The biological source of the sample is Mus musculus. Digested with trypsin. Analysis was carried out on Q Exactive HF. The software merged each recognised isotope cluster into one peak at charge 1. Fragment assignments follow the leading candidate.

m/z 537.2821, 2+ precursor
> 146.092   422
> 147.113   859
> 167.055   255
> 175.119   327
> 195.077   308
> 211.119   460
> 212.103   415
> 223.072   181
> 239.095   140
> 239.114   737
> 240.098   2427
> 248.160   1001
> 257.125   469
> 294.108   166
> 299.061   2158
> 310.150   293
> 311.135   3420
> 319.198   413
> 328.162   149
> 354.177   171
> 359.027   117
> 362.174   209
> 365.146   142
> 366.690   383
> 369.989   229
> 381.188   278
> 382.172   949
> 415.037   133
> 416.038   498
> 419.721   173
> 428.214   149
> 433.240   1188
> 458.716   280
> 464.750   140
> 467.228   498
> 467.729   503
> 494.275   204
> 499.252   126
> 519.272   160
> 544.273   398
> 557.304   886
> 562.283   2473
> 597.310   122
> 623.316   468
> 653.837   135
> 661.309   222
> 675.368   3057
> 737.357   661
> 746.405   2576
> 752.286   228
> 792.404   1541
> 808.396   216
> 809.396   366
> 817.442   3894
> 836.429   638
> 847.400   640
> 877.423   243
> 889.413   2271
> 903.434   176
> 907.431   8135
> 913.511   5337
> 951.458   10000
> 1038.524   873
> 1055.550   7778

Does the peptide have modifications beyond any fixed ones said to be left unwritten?
None.

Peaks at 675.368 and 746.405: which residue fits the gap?
Observed 71.037, residue mass 71.037, matched to alanine (A).

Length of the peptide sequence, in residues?
The peptide is 10 residues long.

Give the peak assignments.
147.113 is y1 +K | 248.160 is y2 +T | 319.198 is y3 +A | 433.240 is y4 +N | 562.283 is y5 +E | 675.368 is y6 +L | 746.405 is y7 +A | 817.442 is y8 +A | 257.125 is b2 +QQ | 328.162 is b3 +A | 544.273 is y5-H2O | 239.114 is b2-H2O | 240.098 is b2-NH3 | 310.150 is b3-H2O | 311.135 is b3-NH3 | 381.188 is b4-H2O | 382.172 is b4-NH3 | 494.275 is b5-H2O | 623.316 is b6-H2O | 737.357 is b7-H2O | 808.396 is b8-H2O | 428.214 is int ALEN

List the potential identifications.
QQAALENATK
Reliability: 99%
Could also be: none close

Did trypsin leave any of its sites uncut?
No missed sites.